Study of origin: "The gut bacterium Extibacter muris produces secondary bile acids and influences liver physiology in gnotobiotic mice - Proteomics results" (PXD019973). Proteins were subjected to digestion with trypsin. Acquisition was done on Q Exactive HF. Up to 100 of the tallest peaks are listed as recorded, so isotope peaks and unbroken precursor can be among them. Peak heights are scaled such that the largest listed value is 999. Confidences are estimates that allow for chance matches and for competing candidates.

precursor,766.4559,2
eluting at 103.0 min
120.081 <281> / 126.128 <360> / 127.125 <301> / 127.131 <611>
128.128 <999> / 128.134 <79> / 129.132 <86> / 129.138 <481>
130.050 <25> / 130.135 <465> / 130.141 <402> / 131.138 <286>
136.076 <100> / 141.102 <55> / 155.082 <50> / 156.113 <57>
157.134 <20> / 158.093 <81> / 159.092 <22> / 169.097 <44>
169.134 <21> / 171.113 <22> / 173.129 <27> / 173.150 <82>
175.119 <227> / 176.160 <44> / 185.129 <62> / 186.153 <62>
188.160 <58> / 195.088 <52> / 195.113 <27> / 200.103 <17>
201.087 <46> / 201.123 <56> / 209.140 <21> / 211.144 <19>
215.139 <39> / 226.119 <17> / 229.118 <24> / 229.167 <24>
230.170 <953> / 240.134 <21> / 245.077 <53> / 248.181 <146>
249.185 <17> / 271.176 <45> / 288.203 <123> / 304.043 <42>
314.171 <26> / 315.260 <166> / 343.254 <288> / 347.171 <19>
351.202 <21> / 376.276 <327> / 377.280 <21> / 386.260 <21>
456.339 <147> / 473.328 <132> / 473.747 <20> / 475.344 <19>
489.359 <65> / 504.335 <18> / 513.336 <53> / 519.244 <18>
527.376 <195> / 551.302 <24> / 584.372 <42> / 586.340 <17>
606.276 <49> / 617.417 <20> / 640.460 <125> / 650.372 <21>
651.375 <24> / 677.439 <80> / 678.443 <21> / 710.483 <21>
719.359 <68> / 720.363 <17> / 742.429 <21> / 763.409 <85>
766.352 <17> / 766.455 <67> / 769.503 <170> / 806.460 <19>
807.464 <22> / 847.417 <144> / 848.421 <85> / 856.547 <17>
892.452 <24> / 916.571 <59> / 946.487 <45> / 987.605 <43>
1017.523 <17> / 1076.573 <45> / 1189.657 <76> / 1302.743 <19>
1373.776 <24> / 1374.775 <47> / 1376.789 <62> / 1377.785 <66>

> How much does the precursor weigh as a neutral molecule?
Subtract 1.00728 from the m/z and multiply the result by 2: 1530.897 Da.

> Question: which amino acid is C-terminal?
The residue is arginine (R).

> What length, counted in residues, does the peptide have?
Peptide length = 11 residues.

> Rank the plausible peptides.
- [+229.1629]-LLALEFAQELR: very high

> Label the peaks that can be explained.
175.119 -> y1+, 288.203 -> y2+, 763.409 -> y6+, 892.452 -> y7+, 1076.573 -> y9+, 1189.657 -> y10+, 343.254 -> b1+, 456.339 -> b2+, 527.376 -> b3+, 640.460 -> b4+, 769.503 -> b5+, 916.571 -> b6+, 987.605 -> b7+, 158.093 -> y1-NH3+, 271.176 -> y2-NH3+, 315.260 -> a1+, 766.455 -> precursor++, 314.171 -> internal-ALE, 347.171 -> internal-FAQ, 120.081 -> Imm-F, 230.170 -> whole tag, 126.128 -> reporter, 127.125 -> reporter, 127.131 -> reporter, 128.128 -> reporter, 128.134 -> reporter, 129.132 -> reporter, 129.138 -> reporter, 130.135 -> reporter, 130.141 -> reporter, 131.138 -> reporter

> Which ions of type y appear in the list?
y1, y2, y6, y7, y9 and y10.

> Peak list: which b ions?
b1, b2, b3, b4, b5, b6 and b7.